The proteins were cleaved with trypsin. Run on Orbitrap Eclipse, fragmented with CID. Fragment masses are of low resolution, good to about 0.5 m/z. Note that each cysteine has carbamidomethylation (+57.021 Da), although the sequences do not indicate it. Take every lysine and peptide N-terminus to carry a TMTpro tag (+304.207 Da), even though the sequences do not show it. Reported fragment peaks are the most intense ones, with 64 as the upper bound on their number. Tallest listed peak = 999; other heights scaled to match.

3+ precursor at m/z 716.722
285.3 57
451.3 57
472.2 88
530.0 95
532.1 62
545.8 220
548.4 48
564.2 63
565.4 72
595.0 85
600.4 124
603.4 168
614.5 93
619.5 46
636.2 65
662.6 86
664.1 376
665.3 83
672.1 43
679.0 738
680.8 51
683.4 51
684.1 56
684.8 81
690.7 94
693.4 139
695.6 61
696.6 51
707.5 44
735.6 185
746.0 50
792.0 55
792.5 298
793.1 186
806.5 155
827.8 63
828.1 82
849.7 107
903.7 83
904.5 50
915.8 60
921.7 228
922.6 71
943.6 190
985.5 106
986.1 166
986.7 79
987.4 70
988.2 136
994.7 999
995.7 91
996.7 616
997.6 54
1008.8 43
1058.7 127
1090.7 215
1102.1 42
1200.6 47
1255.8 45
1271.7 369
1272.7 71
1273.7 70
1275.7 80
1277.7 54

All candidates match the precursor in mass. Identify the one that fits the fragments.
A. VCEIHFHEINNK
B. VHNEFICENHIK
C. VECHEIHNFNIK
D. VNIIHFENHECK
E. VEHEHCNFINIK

Choose A, VCEIHFHEINNK. Matched b and y ions by option: 20 for A, 4 for B, 8 for C, 4 for D and 7 for E.

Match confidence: secure, 99%
Labelled peaks: 451.3: y1; 472.2: b5^2+; 530.0: y6^2+; 545.8: b6^2+; 548.4: y2-NH3; 565.4: y2; 603.4: y7^2+; 614.5: b7^2+; 672.1: y8^2+; 679.0: b8^2+; 693.4: b3; 735.6: b9^2+; 792.5: y4 or b10^2+; 806.5: b4; 849.7: b11^2+; 921.7: y5; 922.6: y5 M+1; 943.6: b5; 1058.7: y6; 1090.7: b6